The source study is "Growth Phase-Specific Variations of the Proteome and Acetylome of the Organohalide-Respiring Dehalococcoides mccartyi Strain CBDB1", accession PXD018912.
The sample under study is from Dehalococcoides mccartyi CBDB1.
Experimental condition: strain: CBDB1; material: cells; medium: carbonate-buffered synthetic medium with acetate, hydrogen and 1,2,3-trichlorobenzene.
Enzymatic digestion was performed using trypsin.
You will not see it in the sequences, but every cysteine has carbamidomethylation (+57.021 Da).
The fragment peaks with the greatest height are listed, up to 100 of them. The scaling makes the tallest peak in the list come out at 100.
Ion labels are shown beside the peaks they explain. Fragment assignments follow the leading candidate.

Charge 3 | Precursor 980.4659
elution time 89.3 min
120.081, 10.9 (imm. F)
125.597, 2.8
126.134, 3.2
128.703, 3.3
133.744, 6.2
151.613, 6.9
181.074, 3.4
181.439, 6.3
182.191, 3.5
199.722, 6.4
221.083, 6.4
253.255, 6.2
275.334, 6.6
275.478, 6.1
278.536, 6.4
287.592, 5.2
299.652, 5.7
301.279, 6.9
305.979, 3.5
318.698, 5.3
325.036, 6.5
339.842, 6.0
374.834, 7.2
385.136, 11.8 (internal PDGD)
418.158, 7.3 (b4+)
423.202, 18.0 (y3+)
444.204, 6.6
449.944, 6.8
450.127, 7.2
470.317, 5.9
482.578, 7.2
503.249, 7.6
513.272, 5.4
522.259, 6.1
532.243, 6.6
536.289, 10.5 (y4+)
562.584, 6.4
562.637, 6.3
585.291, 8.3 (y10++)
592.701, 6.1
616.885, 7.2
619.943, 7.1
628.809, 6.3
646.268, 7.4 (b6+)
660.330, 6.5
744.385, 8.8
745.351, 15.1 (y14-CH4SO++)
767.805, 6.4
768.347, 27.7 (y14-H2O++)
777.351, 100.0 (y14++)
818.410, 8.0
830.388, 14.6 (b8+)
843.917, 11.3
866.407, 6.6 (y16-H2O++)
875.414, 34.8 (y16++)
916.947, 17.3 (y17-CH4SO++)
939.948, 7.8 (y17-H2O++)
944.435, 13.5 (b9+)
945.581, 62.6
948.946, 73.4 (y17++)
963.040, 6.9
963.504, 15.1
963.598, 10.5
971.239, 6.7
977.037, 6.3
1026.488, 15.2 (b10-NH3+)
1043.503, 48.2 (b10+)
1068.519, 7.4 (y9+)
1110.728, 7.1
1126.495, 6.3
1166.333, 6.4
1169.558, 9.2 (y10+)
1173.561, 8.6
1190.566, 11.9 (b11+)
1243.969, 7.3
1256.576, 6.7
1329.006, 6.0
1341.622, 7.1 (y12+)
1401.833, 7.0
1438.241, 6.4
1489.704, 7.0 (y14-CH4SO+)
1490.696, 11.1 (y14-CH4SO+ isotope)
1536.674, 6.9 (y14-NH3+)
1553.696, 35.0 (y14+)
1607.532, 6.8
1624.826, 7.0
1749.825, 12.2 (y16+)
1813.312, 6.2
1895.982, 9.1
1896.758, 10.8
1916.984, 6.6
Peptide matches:
#1 SSQDIDALNVFPVPDGDTGTNM(+15.99)LLTM(+15.99)R	0.90
Modifications: oxidation on M22 and oxidation on M26
Chemical formula: C123H199N33O46S2
Precursor mass error: +2.4 ppm
Bond coverage: 12 of 26
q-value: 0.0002
Source protein: DAK2 domain protein (cbdbA1187, A0A916KMW4)
Protein's organism: Dehalococcoides mccartyi
Order taken from the database: S1-D4, I5-D6, A7-L8, P12-V13, P14-D15, G16-D17, G19-L23, T25-R27